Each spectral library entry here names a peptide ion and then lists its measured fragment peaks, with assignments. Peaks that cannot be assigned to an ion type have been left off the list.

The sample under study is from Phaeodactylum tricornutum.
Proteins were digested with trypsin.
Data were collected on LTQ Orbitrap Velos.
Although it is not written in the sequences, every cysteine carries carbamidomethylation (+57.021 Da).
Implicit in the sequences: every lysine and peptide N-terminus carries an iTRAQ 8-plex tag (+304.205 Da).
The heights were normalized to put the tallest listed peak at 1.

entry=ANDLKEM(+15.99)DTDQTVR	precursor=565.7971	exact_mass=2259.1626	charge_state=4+
│ Peak m/z │ I(rel) │ assignment │
│ 102.055 │ 0.06 │ imm. E │
│ 175.119 │ 0.10 │ y1 │
│ 274.185 │ 0.04 │ y2 │
│ 305.209 │ 0.30 │ tag ion │
│ 375.237 │ 0.09 │ y3 │
│ 376.246 │ 0.22 │ b1 │
│ 482.206 │ 0.03 │ y8-H2O++ │
│ 490.291 │ 0.12 │ b2 │
│ 503.294 │ 0.19 │ y4 │
│ 549.798 │ 0.10 │ p-CH4SO++++ │
│ 575.851 │ 0.71 │ b5++ │
│ 605.316 │ 1.00 │ b3 │
│ 618.320 │ 0.26 │ y5 │
│ 631.864 │ 0.03 │ b6-NH3++ │
│ 640.373 │ 0.29 │ b6++ │
│ 713.890 │ 0.06 │ b7++ │
│ 718.397 │ 0.12 │ b4 │
│ 719.365 │ 0.22 │ y6 │
│ 739.886 │ 0.13 │ y10-CH4SO++ │
│ 762.878 │ 0.08 │ y10-H2O++ │
│ 771.888 │ 0.24 │ y10++ │
│ 772.390 │ 0.26 │ y10++ isotope │
│ 816.382 │ 0.07 │ y7-H2O │
│ 834.396 │ 0.32 │ y7 │
│ 917.428 │ 0.09 │ y8-CH4SO │
│ 963.419 │ 0.04 │ y8-H2O │
│ 981.428 │ 0.15 │ y8 │
│ 1046.473 │ 0.11 │ y9-CH4SO │
│ 1092.465 │ 0.06 │ y9-H2O │
│ 1093.451 │ 0.04 │ y9-NH3 │
│ 1110.472 │ 0.15 │ y9 │
ID confidence: firm